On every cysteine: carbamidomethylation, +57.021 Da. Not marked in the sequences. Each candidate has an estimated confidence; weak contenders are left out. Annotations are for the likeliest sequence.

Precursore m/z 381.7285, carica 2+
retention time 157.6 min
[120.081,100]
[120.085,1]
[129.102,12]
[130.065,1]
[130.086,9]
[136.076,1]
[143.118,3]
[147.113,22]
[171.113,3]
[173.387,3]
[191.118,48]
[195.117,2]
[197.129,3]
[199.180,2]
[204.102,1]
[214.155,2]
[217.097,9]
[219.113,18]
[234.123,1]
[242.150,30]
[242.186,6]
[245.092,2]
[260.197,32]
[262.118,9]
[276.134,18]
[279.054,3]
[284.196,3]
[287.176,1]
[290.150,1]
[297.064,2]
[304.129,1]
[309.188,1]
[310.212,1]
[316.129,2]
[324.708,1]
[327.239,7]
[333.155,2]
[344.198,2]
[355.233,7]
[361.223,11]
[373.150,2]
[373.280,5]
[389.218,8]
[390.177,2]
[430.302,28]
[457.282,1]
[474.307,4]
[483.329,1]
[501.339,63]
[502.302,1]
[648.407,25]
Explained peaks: 120.081 [F immonium]; 129.102 [y1-18]; 130.086 [y1-17]; 143.118 [internal GL-28]; 147.113 [y1]; 171.113 [internal GL]; 191.118 [internal FA-28]; 219.113 [internal FA]; 234.123 [a2]; 242.150 [internal AGL]; 242.186 [y2-18]; 260.197 [y2]; 262.118 [b2]; 276.134 [internal FAG]; 284.196 [internal GLI]; 324.708 [y6(2+)]; 333.155 [b3]; 355.233 [internal AGLI]; 373.280 [y3]; 389.218 [internal FAGL]; 390.177 [b4]; 430.302 [y4]; 501.339 [y5]; 648.407 [y6]
Proposed peptide: (carb)-AFAGLIK, toss-up; or (carb)-AFAGLLK, toss-up
Neutral mass: 761.442 Da

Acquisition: The sample: organism: human gut microbiota; material: fecal microbes (stool). The protein sample was treated with trypsin for digestion. Which instrument and fragmentation? Orbitrap Fusion and HCD.